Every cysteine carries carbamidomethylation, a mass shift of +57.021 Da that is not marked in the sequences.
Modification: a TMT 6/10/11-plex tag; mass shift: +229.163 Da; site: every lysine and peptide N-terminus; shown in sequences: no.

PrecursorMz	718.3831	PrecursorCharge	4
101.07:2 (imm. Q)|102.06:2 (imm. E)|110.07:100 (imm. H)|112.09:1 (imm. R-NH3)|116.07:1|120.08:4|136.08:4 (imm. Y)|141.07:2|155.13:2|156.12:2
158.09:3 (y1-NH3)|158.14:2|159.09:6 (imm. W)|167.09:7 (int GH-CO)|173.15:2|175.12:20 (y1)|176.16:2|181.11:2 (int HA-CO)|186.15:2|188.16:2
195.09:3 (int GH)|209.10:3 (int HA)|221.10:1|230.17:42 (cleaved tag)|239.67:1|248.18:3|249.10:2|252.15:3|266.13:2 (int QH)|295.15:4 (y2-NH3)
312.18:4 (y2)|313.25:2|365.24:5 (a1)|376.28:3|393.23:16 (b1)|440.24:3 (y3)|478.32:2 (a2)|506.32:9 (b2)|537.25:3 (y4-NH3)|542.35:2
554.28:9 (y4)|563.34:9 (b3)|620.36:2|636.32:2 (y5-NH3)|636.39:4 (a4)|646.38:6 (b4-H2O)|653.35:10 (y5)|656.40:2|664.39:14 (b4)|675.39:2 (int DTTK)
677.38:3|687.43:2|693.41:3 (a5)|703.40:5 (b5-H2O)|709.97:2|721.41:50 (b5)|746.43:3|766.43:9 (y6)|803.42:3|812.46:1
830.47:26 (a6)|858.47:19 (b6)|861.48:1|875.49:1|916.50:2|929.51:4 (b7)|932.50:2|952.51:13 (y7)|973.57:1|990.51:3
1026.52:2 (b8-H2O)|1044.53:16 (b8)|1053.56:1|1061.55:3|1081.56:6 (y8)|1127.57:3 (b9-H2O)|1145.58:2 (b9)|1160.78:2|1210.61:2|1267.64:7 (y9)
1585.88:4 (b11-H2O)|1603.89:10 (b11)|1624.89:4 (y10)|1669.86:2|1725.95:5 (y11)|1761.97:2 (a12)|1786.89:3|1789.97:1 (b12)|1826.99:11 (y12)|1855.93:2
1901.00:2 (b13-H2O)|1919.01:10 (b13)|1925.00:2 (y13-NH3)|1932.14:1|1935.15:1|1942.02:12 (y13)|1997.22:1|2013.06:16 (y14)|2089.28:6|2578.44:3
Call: YIGTGHADTTKWEWLVNQHR
How sure: 99%
Molecular formula: C125[13C]8H198N34[15N]2O35
Bonds covered: 19 of 19
Precursor neutral mass: 2869.503 Da
Residues whose order the peaks leave open: none

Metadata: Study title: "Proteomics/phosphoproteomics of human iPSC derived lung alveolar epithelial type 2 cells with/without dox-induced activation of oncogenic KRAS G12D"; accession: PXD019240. The sample was prepared from Homo sapiens. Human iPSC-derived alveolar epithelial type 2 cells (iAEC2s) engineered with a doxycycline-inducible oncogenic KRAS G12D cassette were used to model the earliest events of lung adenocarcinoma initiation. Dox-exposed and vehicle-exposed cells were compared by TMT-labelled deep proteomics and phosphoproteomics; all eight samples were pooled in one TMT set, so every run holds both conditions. Sample conditions: strain: iPSC line with NKX2-1 GFP and SFTPC tdTomato reporters; material: iPSC-derived alveolar epithelial type 2 cells; genotype: doxycycline-inducible KRAS G12D in AAVS1; extract: whole proteome; tmt mix: doxycycline vs vehicle. Proteolysis was carried out with trypsin. The peptides were measured on Q Exactive HF-X. Charge deconvolution was applied to those fragments whose charge was readable.